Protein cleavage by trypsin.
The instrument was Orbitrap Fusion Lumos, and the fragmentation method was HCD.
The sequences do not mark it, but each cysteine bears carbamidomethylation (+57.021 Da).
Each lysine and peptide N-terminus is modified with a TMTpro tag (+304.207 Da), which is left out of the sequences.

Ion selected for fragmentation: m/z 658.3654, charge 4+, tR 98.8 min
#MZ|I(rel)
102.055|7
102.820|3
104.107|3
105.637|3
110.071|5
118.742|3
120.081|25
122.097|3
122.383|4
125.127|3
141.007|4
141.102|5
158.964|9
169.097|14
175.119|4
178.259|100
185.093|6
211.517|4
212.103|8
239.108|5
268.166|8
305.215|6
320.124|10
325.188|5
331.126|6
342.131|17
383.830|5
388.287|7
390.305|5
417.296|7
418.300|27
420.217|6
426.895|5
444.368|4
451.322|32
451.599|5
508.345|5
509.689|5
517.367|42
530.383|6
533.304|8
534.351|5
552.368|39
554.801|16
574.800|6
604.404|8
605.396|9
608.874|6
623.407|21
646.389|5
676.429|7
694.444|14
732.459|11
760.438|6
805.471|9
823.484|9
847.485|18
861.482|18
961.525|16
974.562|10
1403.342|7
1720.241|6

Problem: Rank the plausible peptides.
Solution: LVSQDNFGFDLPAVEAATK 99%

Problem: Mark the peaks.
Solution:
immonium E	102.055
immonium F	120.081
int(PA-CO)	141.102
int(PA)	169.097
int(PAV)	268.166
cleaved tag	305.215
int(GFD)	320.124
int(SQD)	331.126
a1	390.305
b1	418.300
y1	451.322
b2	517.367
y2-H2O	534.351
y2	552.368
b3	604.404
y3-H2O	605.396
y3	623.407
y4-H2O	676.429
y4	694.444
b4	732.459
y5-H2O	805.471
y5	823.484
b5	847.485
b6	961.525